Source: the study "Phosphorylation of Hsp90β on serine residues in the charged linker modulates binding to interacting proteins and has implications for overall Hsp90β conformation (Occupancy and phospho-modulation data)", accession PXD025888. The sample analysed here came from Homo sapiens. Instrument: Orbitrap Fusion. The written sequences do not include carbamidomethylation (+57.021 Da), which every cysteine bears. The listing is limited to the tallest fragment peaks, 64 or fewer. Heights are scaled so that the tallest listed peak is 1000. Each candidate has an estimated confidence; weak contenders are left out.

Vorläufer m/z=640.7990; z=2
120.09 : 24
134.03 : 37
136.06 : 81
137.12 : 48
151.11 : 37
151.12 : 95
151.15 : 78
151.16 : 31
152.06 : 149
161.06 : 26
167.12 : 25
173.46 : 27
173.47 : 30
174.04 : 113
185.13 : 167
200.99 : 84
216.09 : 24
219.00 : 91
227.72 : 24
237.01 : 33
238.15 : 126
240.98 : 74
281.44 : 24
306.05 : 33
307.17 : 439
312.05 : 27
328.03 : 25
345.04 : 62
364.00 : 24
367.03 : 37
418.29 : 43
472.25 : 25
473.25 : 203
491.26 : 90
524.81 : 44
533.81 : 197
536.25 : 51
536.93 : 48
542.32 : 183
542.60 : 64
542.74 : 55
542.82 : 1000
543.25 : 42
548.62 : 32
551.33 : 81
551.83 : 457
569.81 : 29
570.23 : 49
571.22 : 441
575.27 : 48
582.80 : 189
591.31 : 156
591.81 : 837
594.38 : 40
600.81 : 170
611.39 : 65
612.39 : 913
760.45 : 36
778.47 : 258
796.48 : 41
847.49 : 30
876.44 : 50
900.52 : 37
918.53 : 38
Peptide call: R[+10.0083]AS[+79.9663]PS[+79.9663]PPPK[+8.0142]R[+10.0083]
P(correct): 0.99
Formula: C29[13C]18H83N7[15N]10O19P2
Precursor error: +0.1 ppm
From protein: Serine/arginine repetitive matrix protein 1 (SRRM1, Q8IYB3)
Protein positions: 624-633
Neutral mass: 1279.583 Da
Stretches of unproven order: R1-A2, P4-S5, P8-K9
Fragment assignments:
120.09 : 24 = none
134.03 : 37 = none
136.06 : 81 = none
137.12 : 48 = none
151.11 : 37 = none
151.12 : 95 = none
151.15 : 78 = none
151.16 : 31 = none
152.06 : 149 = none
161.06 : 26 = none
167.12 : 25 = y1-H2O
173.46 : 27 = none
173.47 : 30 = none
174.04 : 113 = none
185.13 : 167 = y1
200.99 : 84 = none
216.09 : 24 = none
219.00 : 91 = none
227.72 : 24 = none
237.01 : 33 = none
238.15 : 126 = b2
240.98 : 74 = none
281.44 : 24 = none
306.05 : 33 = none
307.17 : 439 = b3-H3PO4
312.05 : 27 = none
328.03 : 25 = none
345.04 : 62 = none
364.00 : 24 = none
367.03 : 37 = none
418.29 : 43 = y3
472.25 : 25 = none
473.25 : 203 = none
491.26 : 90 = none
524.81 : 44 = none
533.81 : 197 = none
536.25 : 51 = none
536.93 : 48 = none
542.32 : 183 = none
542.60 : 64 = none
542.74 : 55 = none
542.82 : 1000 = none
543.25 : 42 = none
548.62 : 32 = none
551.33 : 81 = none
551.83 : 457 = none
569.81 : 29 = none
570.23 : 49 = none
571.22 : 441 = b5-H3PO4
575.27 : 48 = none
582.80 : 189 = none
591.31 : 156 = none
591.81 : 837 = parent-H3PO4²⁺
594.38 : 40 = none
600.81 : 170 = none
611.39 : 65 = none
612.39 : 913 = y5
760.45 : 36 = none
778.47 : 258 = y7-H3PO4
796.48 : 41 = none
847.49 : 30 = none
876.44 : 50 = y7
900.52 : 37 = none
918.53 : 38 = none